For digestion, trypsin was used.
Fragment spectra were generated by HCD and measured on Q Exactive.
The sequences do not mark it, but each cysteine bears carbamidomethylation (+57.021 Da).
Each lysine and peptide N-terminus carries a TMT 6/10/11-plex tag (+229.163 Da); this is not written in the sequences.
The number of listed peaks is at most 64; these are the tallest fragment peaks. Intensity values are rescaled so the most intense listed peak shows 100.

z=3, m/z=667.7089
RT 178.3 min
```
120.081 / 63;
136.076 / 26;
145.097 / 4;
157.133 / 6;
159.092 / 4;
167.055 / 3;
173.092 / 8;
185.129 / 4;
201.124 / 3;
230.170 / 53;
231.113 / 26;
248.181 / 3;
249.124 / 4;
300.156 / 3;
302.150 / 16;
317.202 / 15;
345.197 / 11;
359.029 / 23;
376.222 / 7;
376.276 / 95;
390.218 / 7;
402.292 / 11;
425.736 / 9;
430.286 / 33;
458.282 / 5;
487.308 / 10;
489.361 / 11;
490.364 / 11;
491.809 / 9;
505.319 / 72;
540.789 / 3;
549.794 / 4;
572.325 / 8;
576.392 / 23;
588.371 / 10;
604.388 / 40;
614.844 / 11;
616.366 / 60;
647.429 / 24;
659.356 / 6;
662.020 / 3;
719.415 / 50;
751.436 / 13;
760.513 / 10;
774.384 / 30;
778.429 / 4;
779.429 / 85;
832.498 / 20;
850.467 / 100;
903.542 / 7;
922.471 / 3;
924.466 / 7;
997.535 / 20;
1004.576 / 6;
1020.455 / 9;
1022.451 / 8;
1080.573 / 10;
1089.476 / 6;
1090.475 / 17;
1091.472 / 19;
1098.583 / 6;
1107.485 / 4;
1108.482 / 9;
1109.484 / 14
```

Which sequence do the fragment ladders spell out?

Precursor (3+) at m/z 667.7089: neutral mass 2000.105 Da.

Stepping through the y ions from the C-terminus, beginning from water plus a proton (19.018):
y1 376.276: +357.258 = K(+229.16)
y2 505.319: +129.043 = E
y3 604.388: +99.069 = V
y4 719.415: +115.027 = D
y5 832.498: +113.083 = L/I
y6 903.542: +71.044 = A
y7 1004.576: +101.034 = T
Gap between the last y ion and the whole peptide (MH+): 996.54 = a gap, not read here

Starting from a proton (1.007), the b series reads from the N-terminus:
b1 317.202: +316.195 = S with the terminal +229.16
b2 430.286: +113.084 = L/I
b3 616.366: +186.080 = W
b4 779.429: +163.063 = Y
b5 850.467: +71.038 = A
b6 997.535: +147.068 = F
b7 1098.583: +101.048 = T

Answer: the peptide is SIWYAFTALDVEK, with calculated mass 2000.102 Da. Note that the steps do not separate L from I.

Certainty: near certain
What each peak is:
* 120.08 = imm. F
* 136.08 = imm. Y
* 145.10 = internal TA-CO
* 157.13 = internal AL-CO
* 159.09 = imm. W
* 173.09 = internal TA
* 185.13 = internal AL
* 230.17 = tag ion
* 231.11 = internal FT-H2O
* 249.12 = internal FT
* 300.16 = internal ALD
* 317.20 = b1
* 376.28 = y1
* 402.29 = a2
* 430.29 = b2
* 487.31 = y2-H2O
* 505.32 = y2
* 588.37 = a3
* 604.39 = y3
* 616.37 = b3
* 719.42 = y4
* 751.44 = a4
* 779.43 = b4
* 832.50 = y5
* 850.47 = b5
* 903.54 = y6
* 997.54 = b6
* 1004.58 = y7
* 1080.57 = b7-H2O
* 1098.58 = b7